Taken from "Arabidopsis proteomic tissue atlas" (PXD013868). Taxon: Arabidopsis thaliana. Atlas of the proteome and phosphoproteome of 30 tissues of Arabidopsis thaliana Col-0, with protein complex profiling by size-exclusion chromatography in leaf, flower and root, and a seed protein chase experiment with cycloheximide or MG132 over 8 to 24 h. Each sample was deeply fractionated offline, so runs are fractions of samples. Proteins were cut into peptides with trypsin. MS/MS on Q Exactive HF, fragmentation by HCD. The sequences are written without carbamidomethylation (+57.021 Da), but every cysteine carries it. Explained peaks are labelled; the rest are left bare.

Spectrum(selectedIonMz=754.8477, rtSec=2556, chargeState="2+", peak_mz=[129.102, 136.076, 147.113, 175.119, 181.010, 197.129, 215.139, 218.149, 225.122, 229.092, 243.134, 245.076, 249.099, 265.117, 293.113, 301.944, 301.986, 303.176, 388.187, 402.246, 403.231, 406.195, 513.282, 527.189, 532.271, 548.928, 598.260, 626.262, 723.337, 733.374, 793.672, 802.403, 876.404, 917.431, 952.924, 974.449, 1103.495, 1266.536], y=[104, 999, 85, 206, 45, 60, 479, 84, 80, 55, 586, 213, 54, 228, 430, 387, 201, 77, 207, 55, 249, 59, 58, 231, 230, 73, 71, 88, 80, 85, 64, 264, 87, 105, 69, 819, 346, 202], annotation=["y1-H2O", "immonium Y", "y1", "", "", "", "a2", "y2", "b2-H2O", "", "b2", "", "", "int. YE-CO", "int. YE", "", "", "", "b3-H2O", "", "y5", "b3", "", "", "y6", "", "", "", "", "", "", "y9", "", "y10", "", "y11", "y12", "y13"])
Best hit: ELYEGDGNVEGGAAK (99%)
Modified residues: none | Chemical formula: C63H97N17O26 | Calculated mass: 1507.6791 Da | Precursor mass error: +1.2 ppm | Explained intensity: 71% | Neutral mass: 1507.681 Da